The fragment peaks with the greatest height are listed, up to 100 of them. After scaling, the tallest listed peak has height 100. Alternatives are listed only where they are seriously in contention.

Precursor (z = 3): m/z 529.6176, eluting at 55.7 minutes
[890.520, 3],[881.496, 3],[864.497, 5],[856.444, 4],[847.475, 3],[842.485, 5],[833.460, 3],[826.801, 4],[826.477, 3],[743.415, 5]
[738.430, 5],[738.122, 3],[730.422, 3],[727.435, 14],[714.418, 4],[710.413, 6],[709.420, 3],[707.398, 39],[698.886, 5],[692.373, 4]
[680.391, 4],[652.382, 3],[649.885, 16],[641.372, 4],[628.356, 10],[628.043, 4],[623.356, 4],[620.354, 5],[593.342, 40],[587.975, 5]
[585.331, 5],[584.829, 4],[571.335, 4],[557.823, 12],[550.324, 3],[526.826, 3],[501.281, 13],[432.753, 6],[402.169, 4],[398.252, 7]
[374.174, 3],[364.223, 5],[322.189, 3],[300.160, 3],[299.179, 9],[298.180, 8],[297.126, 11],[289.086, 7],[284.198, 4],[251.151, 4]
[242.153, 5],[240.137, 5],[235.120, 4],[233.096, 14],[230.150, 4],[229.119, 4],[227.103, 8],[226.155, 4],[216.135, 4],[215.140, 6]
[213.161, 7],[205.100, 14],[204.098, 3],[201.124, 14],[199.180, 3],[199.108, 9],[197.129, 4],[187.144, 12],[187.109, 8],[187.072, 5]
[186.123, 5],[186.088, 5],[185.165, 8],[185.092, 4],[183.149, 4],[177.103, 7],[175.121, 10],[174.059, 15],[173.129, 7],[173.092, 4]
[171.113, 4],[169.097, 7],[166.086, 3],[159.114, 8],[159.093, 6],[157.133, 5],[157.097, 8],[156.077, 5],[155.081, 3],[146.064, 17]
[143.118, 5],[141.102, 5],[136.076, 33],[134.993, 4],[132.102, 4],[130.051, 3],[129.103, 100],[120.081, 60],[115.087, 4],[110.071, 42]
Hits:
  [Acetyl]-MDIAIHHPWIRR: very strong
PTMs: acetylation on the N-terminus
Elemental formula: C72H111N23O16S
Precursor error: +0.6 ppm
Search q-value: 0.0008
Species: Homo sapiens
Precursor neutral mass: 1585.831 Da
Order taken from the database: P8-R11
Fragment annotation: 175.121 [y1]; 727.435 [y5]; 364.223 [y5 2+]; 864.497 [y6]; 432.753 [y6 2+]; 501.281 [y7 2+]; 557.823 [y8 2+]; 593.342 [y9 2+]; 649.885 [y10 2+]; 707.398 [y11 2+]; 174.059 [b1]; 289.086 [b2]; 402.169 [b3]; 710.413 [y5-NH3]; 847.475 [y6-NH3]; 584.829 [y9-NH3 2+]; 641.372 [y10-NH3 2+]; 698.886 [y11-NH3 2+]; 146.064 [a1]; 374.174 [a3]; 322.189 [int AIH]; 110.071 [immonium H]; 159.093 [immonium W]; 585.331 [y9-NH3 2+ 13C]

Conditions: The study covers Escherichia coli and Homo sapiens. Recorded for this sample: strain: A549; material: cells. No protease was added before measurement. The fragmentation method was HCD, and the measurements were made on Orbitrap Exploris 480.